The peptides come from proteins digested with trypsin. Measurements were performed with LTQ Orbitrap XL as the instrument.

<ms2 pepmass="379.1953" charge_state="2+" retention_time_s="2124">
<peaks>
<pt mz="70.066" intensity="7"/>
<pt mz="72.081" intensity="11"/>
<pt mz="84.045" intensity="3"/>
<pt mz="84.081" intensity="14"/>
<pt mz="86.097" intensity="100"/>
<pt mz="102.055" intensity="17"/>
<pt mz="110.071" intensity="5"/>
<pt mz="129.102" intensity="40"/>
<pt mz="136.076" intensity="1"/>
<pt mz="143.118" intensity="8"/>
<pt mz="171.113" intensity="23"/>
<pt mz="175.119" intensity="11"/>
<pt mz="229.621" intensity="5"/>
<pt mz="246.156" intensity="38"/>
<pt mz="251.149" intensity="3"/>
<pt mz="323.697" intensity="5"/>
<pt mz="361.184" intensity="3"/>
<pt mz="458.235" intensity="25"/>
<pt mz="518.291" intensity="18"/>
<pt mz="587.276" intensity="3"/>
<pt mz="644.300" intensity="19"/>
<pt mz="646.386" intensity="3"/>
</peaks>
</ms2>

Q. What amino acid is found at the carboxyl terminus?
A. Arginine (R).

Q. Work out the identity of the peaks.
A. imm L/I at 86.097; y(2) at 246.156; y(4) at 458.235; b(2) at 171.113; y(6) at 644.300; imm E at 102.055; y(1) at 175.119; a(2) at 143.118; imm P at 70.066; y(4)²⁺ at 229.621; y(5) at 587.276; imm E-H2O at 84.045; y(3) at 361.184

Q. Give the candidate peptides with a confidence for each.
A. LGEPDAR (prob. 99%)

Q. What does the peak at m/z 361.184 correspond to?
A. m/z 361.184 is assigned as y(3), that is, the last 3 residues (DAR), charge 1+.